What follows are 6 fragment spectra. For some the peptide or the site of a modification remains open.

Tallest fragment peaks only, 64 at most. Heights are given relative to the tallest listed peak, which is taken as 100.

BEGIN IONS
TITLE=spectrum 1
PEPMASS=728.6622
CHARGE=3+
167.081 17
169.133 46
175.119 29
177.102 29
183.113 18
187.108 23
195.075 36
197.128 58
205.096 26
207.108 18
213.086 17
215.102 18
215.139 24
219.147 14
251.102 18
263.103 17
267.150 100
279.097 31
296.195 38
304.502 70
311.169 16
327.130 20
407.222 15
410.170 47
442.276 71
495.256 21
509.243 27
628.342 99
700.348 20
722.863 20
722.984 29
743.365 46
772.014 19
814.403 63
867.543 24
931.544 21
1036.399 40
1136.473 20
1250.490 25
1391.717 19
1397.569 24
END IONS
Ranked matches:
#1 ETNPVVFFDVC[+119.0041]ADGEPLGR: possible, 40%
#2 something else: possible, 60%
Interpreted peaks:
ion	m/z
y1	175.119
b2-18	213.086
PVV internal	296.195
NPV internal	311.169
b3-18	327.130
FFD internal	410.170
y4	442.276
y6	628.342
prec-17^3+	722.984
y7	743.365
y8	814.403
y9	1036.399
y11	1250.490
y12	1397.569

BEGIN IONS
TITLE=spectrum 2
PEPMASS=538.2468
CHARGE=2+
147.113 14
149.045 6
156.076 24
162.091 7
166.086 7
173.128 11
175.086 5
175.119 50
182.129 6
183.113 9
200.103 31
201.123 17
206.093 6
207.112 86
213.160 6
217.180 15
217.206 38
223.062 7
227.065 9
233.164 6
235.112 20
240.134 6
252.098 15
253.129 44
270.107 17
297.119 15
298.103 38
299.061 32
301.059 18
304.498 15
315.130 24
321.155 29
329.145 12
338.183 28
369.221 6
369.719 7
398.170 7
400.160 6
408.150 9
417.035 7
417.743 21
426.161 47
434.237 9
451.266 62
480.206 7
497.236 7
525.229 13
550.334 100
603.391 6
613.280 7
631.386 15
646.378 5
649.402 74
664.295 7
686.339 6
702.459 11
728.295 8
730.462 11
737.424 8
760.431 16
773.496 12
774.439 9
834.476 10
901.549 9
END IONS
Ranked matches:
#1 SFLDNVM[+15.9949]PH: likely, 70%
#2 something else: unlikely, 30%
Interpreted peaks:
ion	m/z
y1	156.076
a2	207.112
b2	235.112
y2	253.129
y3	400.160
y5	613.280
y6	728.295

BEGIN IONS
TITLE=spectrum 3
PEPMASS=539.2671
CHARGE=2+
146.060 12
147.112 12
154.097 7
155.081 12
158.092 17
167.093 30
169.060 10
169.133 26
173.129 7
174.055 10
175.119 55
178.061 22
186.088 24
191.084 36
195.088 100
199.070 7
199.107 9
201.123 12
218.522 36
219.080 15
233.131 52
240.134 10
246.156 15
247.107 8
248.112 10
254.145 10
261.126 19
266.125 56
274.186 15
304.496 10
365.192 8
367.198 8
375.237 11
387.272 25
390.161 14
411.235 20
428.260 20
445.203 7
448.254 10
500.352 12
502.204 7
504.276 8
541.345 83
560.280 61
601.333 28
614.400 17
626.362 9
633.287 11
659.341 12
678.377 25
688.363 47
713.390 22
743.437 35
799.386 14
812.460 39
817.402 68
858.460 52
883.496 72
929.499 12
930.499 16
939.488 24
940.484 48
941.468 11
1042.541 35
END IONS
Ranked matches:
#1 M[+15.9949]LESPESLR: confident, 99%
Chemical formula: C44H76N12O17S
Interpreted peaks:
ion	m/z
y1-17	158.092
y1	175.119
a2	233.131
b2	261.126
y3	375.237
y4	504.276
y5	601.333
y6	688.363
y7-18	799.386
y7	817.402
y8	930.499

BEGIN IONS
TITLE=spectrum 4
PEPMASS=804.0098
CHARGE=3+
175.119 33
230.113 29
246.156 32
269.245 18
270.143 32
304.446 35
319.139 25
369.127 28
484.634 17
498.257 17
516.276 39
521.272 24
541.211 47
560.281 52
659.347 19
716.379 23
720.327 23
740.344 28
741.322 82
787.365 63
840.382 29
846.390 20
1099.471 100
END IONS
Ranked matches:
#1 GGSYTQAASSDSAQGSDVSLTAC[+119.0041]K: possible, 40%
#2 something else: possible, 60%
Interpreted peaks:
ion	m/z
AAS internal	230.113
y5-17^2+	319.139
y2	369.127
y4	541.211
y6	741.322
y7	840.382
y10	1099.471

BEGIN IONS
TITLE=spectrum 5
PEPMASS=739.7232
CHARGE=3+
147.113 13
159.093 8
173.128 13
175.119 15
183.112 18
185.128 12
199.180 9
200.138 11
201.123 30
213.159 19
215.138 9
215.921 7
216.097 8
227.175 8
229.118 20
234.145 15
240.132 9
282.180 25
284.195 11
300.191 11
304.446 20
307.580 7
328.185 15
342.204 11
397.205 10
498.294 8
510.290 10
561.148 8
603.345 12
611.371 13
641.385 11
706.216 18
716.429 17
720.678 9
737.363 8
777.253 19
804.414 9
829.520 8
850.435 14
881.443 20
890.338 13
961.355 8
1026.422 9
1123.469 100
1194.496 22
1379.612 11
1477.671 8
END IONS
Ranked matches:
#1 LSVLDLVVALAPC[+119.0041]ADEAAISK: possible, 40%
#2 something else: possible, 60%
Interpreted peaks:
ion	m/z
y1	147.113
a2	173.128
b2-18	183.112
AL internal	185.128
b2	201.123
VL internal	213.159
LD internal	229.118
y2	234.145
b3-18	282.180
VAL internal	284.195
b3	300.191
VLD internal	328.185
LDL internal	342.204
b5-18	510.290
b6	641.385
PC[+119.0041]ADEA internal	706.216
y8	804.414
y9	1026.422
y10	1123.469

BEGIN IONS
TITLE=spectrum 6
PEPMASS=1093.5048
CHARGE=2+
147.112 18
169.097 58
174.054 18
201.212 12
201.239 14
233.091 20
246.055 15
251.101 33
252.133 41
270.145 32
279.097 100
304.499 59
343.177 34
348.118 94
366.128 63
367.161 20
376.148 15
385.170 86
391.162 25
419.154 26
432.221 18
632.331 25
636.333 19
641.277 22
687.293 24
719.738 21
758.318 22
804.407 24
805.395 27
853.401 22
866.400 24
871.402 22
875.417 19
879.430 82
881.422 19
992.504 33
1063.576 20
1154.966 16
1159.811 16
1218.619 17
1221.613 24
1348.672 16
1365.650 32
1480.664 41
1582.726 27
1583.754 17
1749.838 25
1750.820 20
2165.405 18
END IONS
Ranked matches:
#1 YDSAPATDGSGTALGWTVAW[+31.9898]K: likely, 80%
#2 something else: unlikely, 20%
Interpreted peaks:
ion	m/z
y1	147.112
AP internal	169.097
a2	251.101
PAT-18 internal	252.133
PAT internal	270.145
b2	279.097
b3-18	348.118
b3	366.128
PATD internal	385.170
b4-18	419.154
y5	636.333
y6-18	804.407
y6-17	805.395
y17^2+	875.417
y7	879.430
y8	992.504
y11	1221.613
y17	1749.838

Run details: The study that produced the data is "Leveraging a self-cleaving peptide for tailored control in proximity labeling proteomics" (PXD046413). The sample was sourced from Homo sapiens. The protease here was trypsin. The mass spectrometer was Q Exactive HF. Where isotope peaks gave a fragment's charge, it was converted to its singly charged m/z.